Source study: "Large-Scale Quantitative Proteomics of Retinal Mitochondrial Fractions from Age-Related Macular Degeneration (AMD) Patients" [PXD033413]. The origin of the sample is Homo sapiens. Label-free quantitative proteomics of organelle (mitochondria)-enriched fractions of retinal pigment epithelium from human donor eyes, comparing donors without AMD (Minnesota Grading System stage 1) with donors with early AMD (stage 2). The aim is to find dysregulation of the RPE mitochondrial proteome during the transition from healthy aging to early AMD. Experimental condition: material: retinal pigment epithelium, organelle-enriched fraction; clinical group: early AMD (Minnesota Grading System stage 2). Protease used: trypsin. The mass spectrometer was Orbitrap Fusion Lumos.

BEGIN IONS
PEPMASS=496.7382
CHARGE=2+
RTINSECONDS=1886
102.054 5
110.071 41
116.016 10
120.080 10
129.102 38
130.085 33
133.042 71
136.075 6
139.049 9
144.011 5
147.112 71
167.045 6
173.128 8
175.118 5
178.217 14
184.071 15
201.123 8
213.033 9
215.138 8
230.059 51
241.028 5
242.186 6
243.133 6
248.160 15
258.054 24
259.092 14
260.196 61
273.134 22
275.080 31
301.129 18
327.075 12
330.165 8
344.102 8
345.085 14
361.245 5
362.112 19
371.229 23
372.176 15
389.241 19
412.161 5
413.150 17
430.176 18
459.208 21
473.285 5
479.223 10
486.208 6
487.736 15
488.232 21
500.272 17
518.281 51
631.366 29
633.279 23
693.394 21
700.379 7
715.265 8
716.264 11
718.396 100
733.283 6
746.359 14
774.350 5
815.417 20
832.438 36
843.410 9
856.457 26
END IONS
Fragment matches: 102.05 imm. E, 129.10 y1-H2O, 130.09 y1-NH3, 133.04 a1, 147.11 y1, 173.13 internal SL-CO, 201.12 internal SL, 215.14 internal LE-CO, 242.19 y2-H2O, 243.13 internal LE, 258.05 b2-NH3, 259.09 internal EE, 260.20 y2, 275.08 b2, 330.17 internal SLE, 344.10 b3-H2O, 345.09 b3-NH3, 362.11 b3, 371.23 y3-H2O, 372.18 internal LEE, 389.24 y3, 459.21 internal SLEE, 487.74 precursor-H2O²⁺, 500.27 y4-H2O, 518.28 y4, 631.37 y5, 700.38 y6-H2O, 715.27 b6-H2O, 718.40 y6, 733.28 b6, 815.42 y7-NH3, 832.44 y7
Top candidate: C[+57.0215]NSLEEIK (confident, 99%)
Modified residues: carbamidomethylation on C1
Molecular formula: C40H69N11O16S
Precursor error: -2.6 ppm
Share of listed intensity explained: 64%
Bond coverage: 7 of 7
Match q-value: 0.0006
Observed mass: 991.462 Da
Order not shown by the fragments: none